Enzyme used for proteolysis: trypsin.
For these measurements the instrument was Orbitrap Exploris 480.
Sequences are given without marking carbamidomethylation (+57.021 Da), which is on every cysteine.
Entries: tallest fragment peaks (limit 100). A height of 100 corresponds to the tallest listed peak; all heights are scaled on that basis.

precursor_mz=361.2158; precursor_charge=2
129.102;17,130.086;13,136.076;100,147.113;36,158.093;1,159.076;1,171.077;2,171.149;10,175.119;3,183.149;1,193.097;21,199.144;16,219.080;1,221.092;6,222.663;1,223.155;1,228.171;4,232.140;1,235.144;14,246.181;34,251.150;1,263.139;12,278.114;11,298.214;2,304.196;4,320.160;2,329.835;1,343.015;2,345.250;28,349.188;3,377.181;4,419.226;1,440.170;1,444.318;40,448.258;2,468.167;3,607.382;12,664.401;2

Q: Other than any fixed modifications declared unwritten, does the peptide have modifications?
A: Negative.

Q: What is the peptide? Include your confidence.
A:
1. GGYVVVK [0.99]

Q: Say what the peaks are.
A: 129.10 y1-H2O; 130.09 y1-NH3; 136.08 Imm-Y; 147.11 y1; 171.15 int VV-CO; 193.10 int GY-CO; 199.14 int VV; 221.09 int GY; 222.66 y4++; 228.17 y2-H2O; 235.14 int YV-CO; 246.18 y2; 263.14 int YV; 278.11 b3; 298.21 int VVV; 304.20 y5++; 320.16 int GYV; 345.25 y3; 349.19 a4; 377.18 b4; 419.23 int GYVV; 444.32 y4; 607.38 y5; 664.40 y6

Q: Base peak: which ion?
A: What appears at m/z 136.076 is Imm-Y, namely the immonium ion of tyrosine.